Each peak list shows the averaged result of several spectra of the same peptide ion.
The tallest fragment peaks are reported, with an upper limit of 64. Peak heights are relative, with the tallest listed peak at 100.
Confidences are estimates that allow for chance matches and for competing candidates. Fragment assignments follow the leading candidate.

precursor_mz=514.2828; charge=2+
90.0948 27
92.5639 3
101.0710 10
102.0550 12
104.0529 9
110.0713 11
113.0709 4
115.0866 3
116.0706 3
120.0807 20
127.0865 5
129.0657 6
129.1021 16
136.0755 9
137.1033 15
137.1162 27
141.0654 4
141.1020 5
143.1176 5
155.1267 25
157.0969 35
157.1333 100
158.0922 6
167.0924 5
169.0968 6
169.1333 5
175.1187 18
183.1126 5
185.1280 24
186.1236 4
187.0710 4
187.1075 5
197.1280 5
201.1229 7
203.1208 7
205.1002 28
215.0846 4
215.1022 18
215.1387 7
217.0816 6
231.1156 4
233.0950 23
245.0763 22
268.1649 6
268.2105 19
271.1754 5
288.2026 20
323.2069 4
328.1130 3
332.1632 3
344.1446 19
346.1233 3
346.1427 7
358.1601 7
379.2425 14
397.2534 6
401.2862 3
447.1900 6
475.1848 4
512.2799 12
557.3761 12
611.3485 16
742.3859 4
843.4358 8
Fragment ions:
mz,ion
102.0550,imm(E)
104.0529,imm(M)
137.1162,y1-H2O
155.1267,y1
157.1333,a2
185.1280,b2
268.1649,b3-H2O
268.2105,y2
332.1632,internal-TMV
344.1446,internal-VDE
346.1427,internal-MVD
358.1601,internal-DEL
379.2425,y3-H2O
397.2534,y3
447.1900,internal-TMVD
475.1848,internal-MVDE
512.2799,y4
611.3485,y5
742.3859,y6
843.4358,y7
Top hit: AITMVDELK[+8.0142]
Match confidence: very strong
Molecular formula: C38[13C]6H78N8[15N]2O15S
Theoretical neutral mass: 1026.5511 Da
Intensity explained: 44%
From protein: Adenylosuccinate lyase (purB, P0AB89)
Position in protein: 448-456
Protein's organism: Escherichia coli

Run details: Sample origin: Escherichia coli. Note that fragmentation was by HCD.